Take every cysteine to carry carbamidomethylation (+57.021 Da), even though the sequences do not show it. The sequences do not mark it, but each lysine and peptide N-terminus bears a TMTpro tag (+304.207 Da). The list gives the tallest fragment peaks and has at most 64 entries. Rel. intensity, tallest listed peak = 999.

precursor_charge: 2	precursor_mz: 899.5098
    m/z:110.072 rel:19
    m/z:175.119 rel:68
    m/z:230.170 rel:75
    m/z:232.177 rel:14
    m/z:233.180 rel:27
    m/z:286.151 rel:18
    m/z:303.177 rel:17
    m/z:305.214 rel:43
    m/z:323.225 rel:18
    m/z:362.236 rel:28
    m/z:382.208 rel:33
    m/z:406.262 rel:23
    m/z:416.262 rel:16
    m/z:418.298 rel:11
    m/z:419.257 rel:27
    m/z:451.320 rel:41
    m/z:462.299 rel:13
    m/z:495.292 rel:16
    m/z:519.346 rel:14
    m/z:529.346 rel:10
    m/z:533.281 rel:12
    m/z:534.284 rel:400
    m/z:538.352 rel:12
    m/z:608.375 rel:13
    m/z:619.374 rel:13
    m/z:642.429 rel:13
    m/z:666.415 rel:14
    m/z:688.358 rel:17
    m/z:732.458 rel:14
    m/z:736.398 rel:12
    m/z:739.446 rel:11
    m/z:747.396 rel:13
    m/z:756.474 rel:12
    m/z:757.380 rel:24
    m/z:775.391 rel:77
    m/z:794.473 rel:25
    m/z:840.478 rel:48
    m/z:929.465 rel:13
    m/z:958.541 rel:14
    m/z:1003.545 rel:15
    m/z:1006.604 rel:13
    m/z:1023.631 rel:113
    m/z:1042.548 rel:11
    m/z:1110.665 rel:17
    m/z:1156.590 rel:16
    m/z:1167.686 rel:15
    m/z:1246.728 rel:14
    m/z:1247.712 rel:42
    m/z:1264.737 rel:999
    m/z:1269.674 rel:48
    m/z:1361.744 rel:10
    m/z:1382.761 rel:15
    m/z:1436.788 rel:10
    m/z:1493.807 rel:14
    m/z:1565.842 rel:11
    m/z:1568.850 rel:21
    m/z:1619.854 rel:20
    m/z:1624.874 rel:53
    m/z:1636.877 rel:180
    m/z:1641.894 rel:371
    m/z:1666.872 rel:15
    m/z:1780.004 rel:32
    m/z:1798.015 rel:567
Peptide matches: {"GGDPGSPGLNLLIQR": "99%"}
Modified residues: only the fixed ones | Molecular formula: C72[13C]7H133N21[15N]2O24 | Theoretical neutral mass: 1797.0069 Da | Precursor mass error: -1.1 ppm | Matched intensity: 71% | From protein: 5-oxoprolinase (OPLAH, A0A9F2REM7) | Position in protein: 1150-1164 | Protein's organism: Python bivittatus
Assignments: 1264.737 = y12+, 1798.015 = parent+, 534.284 = b3+, 1023.631 = y9+, 775.391 = b6+, 175.119 = y1+, 1269.674 = b11+, 305.214 = intact tag, 1247.712 = y12-NH3+, 382.208 = int(PGLN), 362.236 = b1+, 419.257 = b2+, 757.380 = b6-H2O+, 286.151 = y2-NH3+, 1110.665 = y10+, 303.177 = y2+, 688.358 = b5+, 1156.590 = b10+, 416.262 = y3+, 495.292 = int(PGLNL), 1382.761 = b12+, 1167.686 = y11+, 1246.728 = y12-H2O+, 642.429 = y5+, 747.396 = a6+, 608.375 = int(PGLNLL), 1006.604 = y9-NH3+, 929.465 = b8+, 756.474 = y6+, 739.446 = y6-NH3+, 1042.548 = b9+, 1361.744 = y13-H2O+, 529.346 = y4+, 1436.788 = y14+

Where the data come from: Organism of origin: Python bivittatus. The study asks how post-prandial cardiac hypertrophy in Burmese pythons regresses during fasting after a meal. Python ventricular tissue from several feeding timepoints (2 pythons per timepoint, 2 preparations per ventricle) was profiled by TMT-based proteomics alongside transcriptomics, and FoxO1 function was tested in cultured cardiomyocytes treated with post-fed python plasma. The sample: material: heart ventricle tissue; mixed: pooled feeding timepoints (TMT multiplex). enzyme=trypsin. Acquisition instrument: Q Exactive HF-X. Peaks come from MaxQuant's processed lists, in which most multiply charged fragments are given as 1+.